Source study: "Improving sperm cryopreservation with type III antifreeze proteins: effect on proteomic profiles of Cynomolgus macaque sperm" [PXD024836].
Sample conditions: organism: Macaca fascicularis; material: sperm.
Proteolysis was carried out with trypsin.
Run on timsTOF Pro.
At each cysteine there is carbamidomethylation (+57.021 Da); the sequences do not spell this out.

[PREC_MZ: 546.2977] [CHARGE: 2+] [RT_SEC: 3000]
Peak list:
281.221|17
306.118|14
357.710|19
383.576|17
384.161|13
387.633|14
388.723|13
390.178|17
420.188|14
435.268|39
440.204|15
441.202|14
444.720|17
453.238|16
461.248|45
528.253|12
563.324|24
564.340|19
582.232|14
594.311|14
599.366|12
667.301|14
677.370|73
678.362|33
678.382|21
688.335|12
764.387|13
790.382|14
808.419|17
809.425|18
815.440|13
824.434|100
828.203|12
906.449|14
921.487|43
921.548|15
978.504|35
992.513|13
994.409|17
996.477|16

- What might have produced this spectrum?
  LGPFNQIFR
Certainty: very strong, 99%

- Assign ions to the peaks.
  435.268 -> y3; 563.324 -> y4; 677.370 -> y5; 824.434 -> y6; 921.487 -> y7; 461.248 -> y7^2; 978.504 -> y8

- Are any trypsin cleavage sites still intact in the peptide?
  No.

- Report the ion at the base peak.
  The ion y6 gives the peak at m/z 824.434; it corresponds to the last 6 residues (FNQIFR), charge 1+.